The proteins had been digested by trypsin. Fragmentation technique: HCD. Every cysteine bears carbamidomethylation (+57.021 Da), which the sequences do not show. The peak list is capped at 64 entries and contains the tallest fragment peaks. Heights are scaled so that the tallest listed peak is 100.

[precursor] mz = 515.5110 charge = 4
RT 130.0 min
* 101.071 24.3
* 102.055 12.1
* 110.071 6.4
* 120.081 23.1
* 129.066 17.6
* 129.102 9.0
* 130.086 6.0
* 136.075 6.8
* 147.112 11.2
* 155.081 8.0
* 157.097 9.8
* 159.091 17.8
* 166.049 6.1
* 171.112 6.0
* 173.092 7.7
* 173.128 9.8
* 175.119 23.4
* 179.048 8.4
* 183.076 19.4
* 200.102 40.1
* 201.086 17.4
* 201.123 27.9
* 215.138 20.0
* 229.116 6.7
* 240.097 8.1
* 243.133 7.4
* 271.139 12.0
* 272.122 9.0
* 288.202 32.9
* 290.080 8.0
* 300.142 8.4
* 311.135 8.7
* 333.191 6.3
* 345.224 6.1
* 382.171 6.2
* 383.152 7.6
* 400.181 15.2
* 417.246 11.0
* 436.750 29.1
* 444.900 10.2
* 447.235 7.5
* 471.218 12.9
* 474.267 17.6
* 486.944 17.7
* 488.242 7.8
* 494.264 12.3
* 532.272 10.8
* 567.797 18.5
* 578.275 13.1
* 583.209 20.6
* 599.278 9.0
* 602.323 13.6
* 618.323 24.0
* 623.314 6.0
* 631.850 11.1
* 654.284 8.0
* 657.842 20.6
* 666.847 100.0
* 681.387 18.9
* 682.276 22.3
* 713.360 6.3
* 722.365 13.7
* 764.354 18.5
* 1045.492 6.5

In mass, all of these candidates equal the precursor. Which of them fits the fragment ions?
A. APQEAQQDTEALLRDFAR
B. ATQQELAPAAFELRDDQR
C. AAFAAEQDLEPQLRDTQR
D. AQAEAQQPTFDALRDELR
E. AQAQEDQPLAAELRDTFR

AQAEAQQPTFDALRDELR (D).

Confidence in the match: very strong
Ion assignments: 101.071 -> imm(Q), 102.055 -> imm(E), 120.081 -> imm(F), 173.092 -> int. AE-CO, 175.119 -> y1, 183.076 -> b2-NH3, 200.102 -> b2, 201.086 -> int. AE, 215.138 -> int. EL-CO, 243.133 -> int. EL, 271.139 -> b3, 272.122 -> int. AEA, 288.202 -> y2, 382.171 -> b4-H2O, 383.152 -> b4-NH3, 400.181 -> b4, 417.246 -> y3, 436.750 -> y7^2, 444.900 -> y11^3, 471.218 -> b5, 494.264 -> y8^2, 532.272 -> y4, 567.797 -> y9^2, 599.278 -> b6, 618.323 -> y10^2, 657.842 -> y11-H2O^2, 666.847 -> y11^2, 722.365 -> y12-NH3^2